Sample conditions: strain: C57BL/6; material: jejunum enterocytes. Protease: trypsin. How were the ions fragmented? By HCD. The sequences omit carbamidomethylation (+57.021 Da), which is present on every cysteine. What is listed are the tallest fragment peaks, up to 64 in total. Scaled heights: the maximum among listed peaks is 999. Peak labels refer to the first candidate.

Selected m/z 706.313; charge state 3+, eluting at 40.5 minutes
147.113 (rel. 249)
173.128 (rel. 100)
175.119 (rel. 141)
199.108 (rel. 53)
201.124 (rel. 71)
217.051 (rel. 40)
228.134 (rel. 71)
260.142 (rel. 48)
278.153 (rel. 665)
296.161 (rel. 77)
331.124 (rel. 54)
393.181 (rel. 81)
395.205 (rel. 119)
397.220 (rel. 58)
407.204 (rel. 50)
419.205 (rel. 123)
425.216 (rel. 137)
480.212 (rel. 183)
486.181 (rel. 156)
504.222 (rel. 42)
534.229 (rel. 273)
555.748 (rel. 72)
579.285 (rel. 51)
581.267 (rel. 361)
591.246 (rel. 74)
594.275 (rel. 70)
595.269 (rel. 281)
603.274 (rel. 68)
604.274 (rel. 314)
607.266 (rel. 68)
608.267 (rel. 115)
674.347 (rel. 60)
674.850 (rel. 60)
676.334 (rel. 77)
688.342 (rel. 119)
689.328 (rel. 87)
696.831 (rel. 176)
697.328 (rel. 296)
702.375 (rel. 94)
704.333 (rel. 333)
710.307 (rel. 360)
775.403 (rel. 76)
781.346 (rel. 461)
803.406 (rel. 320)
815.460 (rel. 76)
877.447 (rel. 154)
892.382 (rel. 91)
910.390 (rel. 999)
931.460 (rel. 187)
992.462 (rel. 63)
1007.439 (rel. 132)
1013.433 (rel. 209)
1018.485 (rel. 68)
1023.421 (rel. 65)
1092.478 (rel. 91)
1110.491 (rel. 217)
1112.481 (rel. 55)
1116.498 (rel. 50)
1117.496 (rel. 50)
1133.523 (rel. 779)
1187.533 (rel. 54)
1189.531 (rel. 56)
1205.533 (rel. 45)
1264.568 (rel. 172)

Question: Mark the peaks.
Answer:
  173.128 a2
  175.119 y1
  199.108 PT internal
  201.124 b2
  296.161 PPT internal
  395.205 y3
  397.220 a4
  407.204 b4-H2O
  425.216 b4
  486.181 PESGD internal
  504.222 b10++
  555.748 y10++
  581.267 y5
  594.275 b12-H2O++
  595.269 y11-H2O++
  603.274 b12++
  604.274 y11++
  710.307 y6
  781.346 y7
  892.382 b9-H2O
  910.390 b9
  1007.439 b10
  1013.433 y9
  1092.478 y10-H2O
  1110.491 y10
  1187.533 b12-H2O
  1189.531 y11-H2O
  1205.533 b12

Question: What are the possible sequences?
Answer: SISHPESGDPPTMAEGEGYR
Confidence: almost certain, 99%
Other possibilities: none found
Probable second peptide in the scan: RFDDAVVQSDMK, 2+, precursor 705.84. Ions: y1 147.113, y2 278.153, y3 393.181, b3 419.205, y4 480.212, b4 534.229, y5 608.267, b6 704.333, b7 803.406, y8 877.447, b8 931.460, b10 1133.523, b11 1264.568